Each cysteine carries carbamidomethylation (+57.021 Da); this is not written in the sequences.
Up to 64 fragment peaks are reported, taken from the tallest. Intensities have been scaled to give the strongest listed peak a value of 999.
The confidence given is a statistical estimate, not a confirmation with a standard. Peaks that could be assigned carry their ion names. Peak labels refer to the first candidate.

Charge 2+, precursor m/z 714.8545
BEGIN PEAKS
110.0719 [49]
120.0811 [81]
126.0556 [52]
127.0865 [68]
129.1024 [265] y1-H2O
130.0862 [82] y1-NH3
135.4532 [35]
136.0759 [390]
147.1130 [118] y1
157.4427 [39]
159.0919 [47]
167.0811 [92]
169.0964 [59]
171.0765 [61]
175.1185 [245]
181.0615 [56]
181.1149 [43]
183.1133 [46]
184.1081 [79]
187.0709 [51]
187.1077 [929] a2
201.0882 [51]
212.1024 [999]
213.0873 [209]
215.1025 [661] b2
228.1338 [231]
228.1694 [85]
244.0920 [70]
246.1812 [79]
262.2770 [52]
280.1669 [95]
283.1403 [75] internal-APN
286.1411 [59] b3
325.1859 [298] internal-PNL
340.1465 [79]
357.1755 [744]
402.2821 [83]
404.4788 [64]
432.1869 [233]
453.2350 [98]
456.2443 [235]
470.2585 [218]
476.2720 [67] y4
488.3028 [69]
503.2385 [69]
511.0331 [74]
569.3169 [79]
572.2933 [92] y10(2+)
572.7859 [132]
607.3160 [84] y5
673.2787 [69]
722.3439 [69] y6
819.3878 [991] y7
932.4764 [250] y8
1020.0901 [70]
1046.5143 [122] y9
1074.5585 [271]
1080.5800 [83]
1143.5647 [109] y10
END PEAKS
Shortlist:
1. DVAPNLPDMTLDK	99%
Chemical formula: C61H101N15O22S
Theoretical neutral mass: 1427.6966 Da
Share of listed intensity explained: 41%
Bond coverage: 9 of 12
Protein's organism: Homo sapiens
Order not shown by the fragments: D1-V2, T10-D12

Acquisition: The sample was prepared from Homo sapiens. Fragment ions were generated by HCD.